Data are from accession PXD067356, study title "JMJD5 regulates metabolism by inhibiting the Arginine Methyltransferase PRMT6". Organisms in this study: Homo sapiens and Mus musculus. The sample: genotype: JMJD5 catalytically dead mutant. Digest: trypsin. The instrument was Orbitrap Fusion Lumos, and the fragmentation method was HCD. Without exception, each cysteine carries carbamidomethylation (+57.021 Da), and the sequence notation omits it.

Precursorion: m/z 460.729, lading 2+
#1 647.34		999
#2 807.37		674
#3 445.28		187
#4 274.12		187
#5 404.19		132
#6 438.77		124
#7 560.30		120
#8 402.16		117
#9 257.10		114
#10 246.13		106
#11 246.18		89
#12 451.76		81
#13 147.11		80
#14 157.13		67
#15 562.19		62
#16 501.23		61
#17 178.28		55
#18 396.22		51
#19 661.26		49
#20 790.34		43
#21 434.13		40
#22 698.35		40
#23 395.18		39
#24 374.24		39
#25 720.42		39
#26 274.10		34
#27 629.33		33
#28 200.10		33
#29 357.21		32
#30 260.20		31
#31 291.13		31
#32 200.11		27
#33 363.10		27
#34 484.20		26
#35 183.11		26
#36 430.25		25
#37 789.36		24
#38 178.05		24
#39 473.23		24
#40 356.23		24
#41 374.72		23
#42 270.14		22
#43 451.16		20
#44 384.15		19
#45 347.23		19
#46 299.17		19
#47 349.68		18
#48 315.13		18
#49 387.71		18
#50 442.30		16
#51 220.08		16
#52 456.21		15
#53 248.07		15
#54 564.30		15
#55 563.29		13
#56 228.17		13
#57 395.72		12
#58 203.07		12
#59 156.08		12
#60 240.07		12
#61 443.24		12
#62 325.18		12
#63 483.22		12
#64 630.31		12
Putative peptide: ICDSANLK [likely, 70%]
Observed mass: 919.443 Da
What each peak is: 147.11 -> y1+, 203.07 -> DS internal, 246.13 -> a2+, 260.20 -> y2+, 274.10 -> DSA internal, 274.12 -> b2+, 299.17 -> ANL internal, 356.23 -> y3-H2O+, 357.21 -> y3-NH3+, 363.10 -> CDS internal, 374.24 -> y3+, 395.18 -> y7-H2O++, 404.19 -> y7++, 434.13 -> CDSA internal, 445.28 -> y4+, 629.33 -> y6-H2O+, 630.31 -> y6-NH3+, 647.34 -> y6+, 661.26 -> b6+, 789.36 -> y7-H2O+, 790.34 -> y7-NH3+, 807.37 -> y7+